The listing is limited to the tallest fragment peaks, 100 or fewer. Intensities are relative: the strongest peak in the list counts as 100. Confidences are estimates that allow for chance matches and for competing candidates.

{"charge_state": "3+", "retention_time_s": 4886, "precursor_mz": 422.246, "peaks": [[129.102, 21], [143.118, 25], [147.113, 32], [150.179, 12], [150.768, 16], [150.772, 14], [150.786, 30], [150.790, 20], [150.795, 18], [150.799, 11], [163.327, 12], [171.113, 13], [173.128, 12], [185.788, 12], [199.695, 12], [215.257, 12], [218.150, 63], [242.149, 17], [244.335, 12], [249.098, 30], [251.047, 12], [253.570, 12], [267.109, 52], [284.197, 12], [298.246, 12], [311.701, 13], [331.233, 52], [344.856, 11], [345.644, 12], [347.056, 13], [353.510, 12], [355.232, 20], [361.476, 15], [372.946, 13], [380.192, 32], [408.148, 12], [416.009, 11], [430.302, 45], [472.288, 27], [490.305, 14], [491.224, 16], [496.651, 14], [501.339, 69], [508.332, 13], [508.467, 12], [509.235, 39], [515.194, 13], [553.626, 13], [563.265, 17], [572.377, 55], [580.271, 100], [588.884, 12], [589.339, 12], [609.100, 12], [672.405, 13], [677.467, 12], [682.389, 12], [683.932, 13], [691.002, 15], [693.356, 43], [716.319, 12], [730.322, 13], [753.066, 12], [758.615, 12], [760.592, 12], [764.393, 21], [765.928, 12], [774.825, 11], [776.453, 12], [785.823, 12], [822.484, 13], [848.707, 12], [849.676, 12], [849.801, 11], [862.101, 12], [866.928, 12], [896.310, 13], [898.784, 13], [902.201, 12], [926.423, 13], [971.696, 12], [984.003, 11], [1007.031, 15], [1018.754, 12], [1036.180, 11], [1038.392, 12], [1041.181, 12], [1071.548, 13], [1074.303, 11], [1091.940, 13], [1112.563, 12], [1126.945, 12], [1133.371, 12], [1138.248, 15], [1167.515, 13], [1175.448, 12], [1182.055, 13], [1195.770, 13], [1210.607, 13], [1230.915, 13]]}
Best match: EHLEALAAVIAK
Probability correct: 0.99
Other candidates: none found
Calculated monoisotopic mass: 1263.7187 Da | Intensity explained: 40% | Cleavages seen: 10 of 11 | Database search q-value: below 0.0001 | Species: Chlamydomonas reinhardtii | Precursor neutral mass: 1263.716 Da
Fragment assignments:
y(1)-H2O+	129.102
y(1)+	147.113
y(2)+	218.150
internal AAV	242.149
b(2)-H2O+	249.098
b(2)+	267.109
internal AVI	284.197
y(3)+	331.233
internal LAAV	355.232
b(3)+	380.192
y(4)+	430.302
b(4)-H2O+	491.224
y(5)+	501.339
b(4)+	509.235
y(6)+	572.377
b(5)+	580.271
b(6)+	693.356
b(7)+	764.393

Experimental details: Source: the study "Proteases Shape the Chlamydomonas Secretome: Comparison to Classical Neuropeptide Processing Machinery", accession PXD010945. Sample organism: Chlamydomonas reinhardtii. Sample conditions: material: soluble secretome of mating gametes; extract: SDS-PAGE gel slice, tryptic digest. Digestion enzyme: trypsin. Source instrument: Orbitrap Fusion.